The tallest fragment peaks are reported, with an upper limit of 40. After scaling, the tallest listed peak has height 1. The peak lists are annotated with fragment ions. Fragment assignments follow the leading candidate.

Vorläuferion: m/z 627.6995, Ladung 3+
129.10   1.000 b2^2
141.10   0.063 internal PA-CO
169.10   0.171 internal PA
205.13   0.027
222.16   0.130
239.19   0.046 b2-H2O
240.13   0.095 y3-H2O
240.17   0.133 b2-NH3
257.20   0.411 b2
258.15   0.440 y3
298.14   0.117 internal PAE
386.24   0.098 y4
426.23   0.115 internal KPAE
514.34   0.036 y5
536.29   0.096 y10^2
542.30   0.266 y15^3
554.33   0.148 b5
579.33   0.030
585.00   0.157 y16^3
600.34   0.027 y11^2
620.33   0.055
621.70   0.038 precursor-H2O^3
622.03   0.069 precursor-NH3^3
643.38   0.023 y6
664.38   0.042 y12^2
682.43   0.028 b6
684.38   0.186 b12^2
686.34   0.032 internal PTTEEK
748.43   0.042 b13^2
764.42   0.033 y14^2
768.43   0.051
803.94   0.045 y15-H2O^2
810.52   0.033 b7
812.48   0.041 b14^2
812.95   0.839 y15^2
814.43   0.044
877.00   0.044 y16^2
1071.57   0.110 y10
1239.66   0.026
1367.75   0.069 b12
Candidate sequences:
#1 KKPAEKKPTTEEKKPAA - firm
Elemental formula: C83H145N23O26 | Precursor mass error: +1.9 ppm | Matched intensity: 93% | Protein's organism: Mus musculus | Precursor neutral mass: 1880.077 Da

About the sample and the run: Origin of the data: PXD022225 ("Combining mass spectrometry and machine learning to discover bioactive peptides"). organism=Mus musculus. Digestion protocol: none (no protease). Fragmentation method: HCD.